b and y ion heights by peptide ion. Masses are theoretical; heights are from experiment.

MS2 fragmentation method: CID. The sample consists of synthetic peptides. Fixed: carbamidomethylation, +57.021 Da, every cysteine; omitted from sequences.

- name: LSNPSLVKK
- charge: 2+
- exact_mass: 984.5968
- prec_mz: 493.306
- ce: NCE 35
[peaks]
1) 147.113 (4) = y1+
2) 201.123 (13) = b2+
3) 275.208 (7) = y2+
4) 315.166 (6) = b3+
5) 336.226 (4) = y6++
6) 374.276 (5) = y3+
7) 393.248 (89) = y7++
8) 412.219 (2) = b4+
9) 420.253 (2) = b8++
10) 436.764 (46) = y8++
11) 487.360 (4) = y4+
12) 574.392 (8) = y5+
13) 612.335 (2) = b6+
14) 671.445 (100) = y6+
15) 711.404 (7) = b7+
16) 785.488 (38) = y7+
17) 839.499 (4) = b8+
18) 872.520 (12) = y8+
END

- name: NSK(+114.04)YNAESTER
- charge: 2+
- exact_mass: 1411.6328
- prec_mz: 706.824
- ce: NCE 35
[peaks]
1) 304.162 (5) = y2+
2) 361.167 (3) = b5++
3) 396.685 (2) = b6++
4) 403.686 (1) = y7++
5) 405.209 (10) = y3+
6) 444.220 (26) = b3+
7) 461.207 (4) = b7++
8) 485.217 (3) = y8++
9) 492.241 (34) = y4+
10) 555.247 (6) = b9++
11) 606.286 (81) = y9++
12) 607.283 (21) = b4+
13) 619.768 (6) = b10++
14) 621.284 (34) = y5+
15) 649.802 (100) = y10++
16) 692.321 (33) = y6+
17) 721.326 (4) = b5+
18) 792.363 (8) = b6+
19) 806.364 (53) = y7+
20) 921.406 (10) = b7+
21) 969.427 (90) = y8+
22) 1008.438 (3) = b8+
23) 1109.486 (2) = b9+
24) 1211.565 (5) = y9+
25) 1238.528 (9) = b10+
END

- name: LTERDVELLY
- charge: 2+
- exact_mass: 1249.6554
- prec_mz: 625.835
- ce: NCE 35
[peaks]
1) 182.081 (2) = y1+
2) 295.165 (8) = y2+
3) 408.249 (2) = y3+
4) 422.214 (1) = b7++
5) 478.756 (35) = b8++
6) 500.283 (7) = b4+
7) 518.769 (13) = y8++
8) 535.298 (100) = b9++
9) 537.292 (2) = y4+
10) 714.378 (4) = b6+
11) 843.421 (9) = b7+
12) 956.505 (38) = b8+
13) 1069.589 (13) = b9+
END

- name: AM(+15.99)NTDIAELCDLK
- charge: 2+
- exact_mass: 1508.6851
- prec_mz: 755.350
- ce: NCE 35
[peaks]
1) 219.080 (3) = b2+
2) 260.197 (7) = y2+
3) 333.123 (4) = b3+
4) 375.224 (10) = y3+
5) 389.194 (3) = y6++
6) 424.713 (3) = y7++
7) 434.170 (7) = b4+
8) 535.254 (44) = y4+
9) 538.768 (1) = y9++
10) 549.197 (14) = b5+
11) 589.292 (6) = y10++
12) 646.314 (10) = y11++
13) 648.339 (47) = y5+
14) 662.281 (31) = b6+
15) 719.831 (10) = y12++
16) 733.319 (100) = b7+
17) 777.381 (34) = y6+
18) 848.418 (93) = y7+
19) 862.361 (13) = b8+
20) 961.502 (27) = y8+
21) 975.445 (14) = b9+
22) 1076.529 (33) = y9+
23) 1135.476 (7) = b10+
24) 1177.577 (11) = y10+
25) 1250.503 (13) = b11+
26) 1291.620 (40) = y11+
27) 1363.587 (16) = b12+
END

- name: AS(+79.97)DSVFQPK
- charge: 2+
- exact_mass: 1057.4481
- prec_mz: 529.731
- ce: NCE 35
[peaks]
1) 239.043 (5) = b2+
2) 244.166 (62) = y2+
3) 260.150 (1) = y4++
4) 353.200 (2) = y6++
5) 354.070 (13) = b3+
6) 372.224 (38) = y3+
7) 410.714 (4) = y7++
8) 441.102 (6) = b4+
9) 494.213 (8) = y8++
10) 519.293 (100) = y4+
11) 540.170 (2) = b5+
12) 618.361 (20) = y5+
13) 687.239 (5) = b6+
14) 705.393 (15) = y6+
15) 815.297 (34) = b7+
16) 820.420 (13) = y7+
17) 912.350 (1) = b8+
END

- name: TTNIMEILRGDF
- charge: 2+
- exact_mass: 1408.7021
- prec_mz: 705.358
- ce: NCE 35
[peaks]
1) 203.103 (1) = b2+
2) 281.113 (2) = y2+
3) 317.146 (5) = b3+
4) 338.135 (11) = y3+
5) 425.227 (1) = y7++
6) 430.230 (17) = b4+
7) 490.747 (1) = y8++
8) 494.236 (53) = y4+
9) 536.795 (23) = b9++
10) 547.289 (5) = y9++
11) 561.270 (12) = b5+
12) 565.305 (3) = b10++
13) 604.311 (8) = y10++
14) 607.320 (33) = y5+
15) 622.819 (100) = b11++
16) 654.834 (5) = y11++
17) 690.313 (20) = b6+
18) 720.404 (19) = y6+
19) 803.397 (16) = b7+
20) 849.446 (41) = y7+
21) 916.481 (27) = b8+
22) 980.487 (62) = y8+
23) 1072.582 (68) = b9+
24) 1093.571 (9) = y9+
25) 1129.603 (6) = b10+
26) 1207.614 (12) = y10+
27) 1244.630 (9) = b11+
END

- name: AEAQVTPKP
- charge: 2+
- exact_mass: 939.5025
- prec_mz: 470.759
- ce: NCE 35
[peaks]
1) 201.087 (47) = b2+
2) 244.166 (10) = y2+
3) 271.171 (2) = y5++
4) 272.124 (13) = b3+
5) 341.218 (69) = y3+
6) 370.719 (21) = y7++
7) 400.183 (23) = b4+
8) 413.227 (10) = b8++
9) 435.240 (16) = y8++
10) 442.266 (100) = y4+
11) 499.251 (47) = b5+
12) 541.334 (32) = y5+
13) 600.299 (56) = b6+
14) 669.393 (15) = y6+
15) 697.352 (5) = b7+
16) 740.430 (65) = y7+
17) 825.446 (28) = b8+
END

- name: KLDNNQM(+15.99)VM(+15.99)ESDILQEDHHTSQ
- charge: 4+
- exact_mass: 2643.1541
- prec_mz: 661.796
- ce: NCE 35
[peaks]
1) 242.186 (1) = b2+
2) 293.153 (1) = b5++
3) 357.213 (6) = b3+
4) 430.700 (30) = b7++
5) 471.256 (6) = b4+
6) 472.215 (4) = y4+
7) 480.234 (7) = b8++
8) 491.205 (1) = y8++
9) 513.562 (2) = y13+++
10) 547.747 (3) = y9++
11) 553.752 (7) = b9++
12) 562.574 (15) = y14+++
13) 585.299 (4) = b5+
14) 595.597 (23) = y15+++
15) 604.289 (4) = y10++
16) 609.274 (1) = y5+
17) 618.273 (5) = b10++
18) 644.609 (15) = y16+++
19) 687.295 (3) = y17+++
20) 705.318 (19) = y12++
21) 713.358 (11) = b6+
22) 719.303 (2) = b12++
23) 724.301 (1) = y6+
24) 725.309 (6) = y18+++
25) 763.323 (5) = y19+++
26) 769.840 (44) = y13++
27) 770.676 (14) = b19+++
28) 775.845 (2) = b13++
29) 801.666 (6) = y20+++
30) 804.358 (2) = b20+++
31) 833.369 (11) = b21+++
32) 839.360 (3) = y21+++
33) 843.357 (100) = y14++
34) 853.344 (2) = y7+
35) 860.393 (13) = b7+
36) 892.891 (51) = y15++
37) 959.461 (5) = b8+
38) 960.938 (3) = b16++
39) 966.409 (13) = y16++
40) 981.402 (1) = y8+
END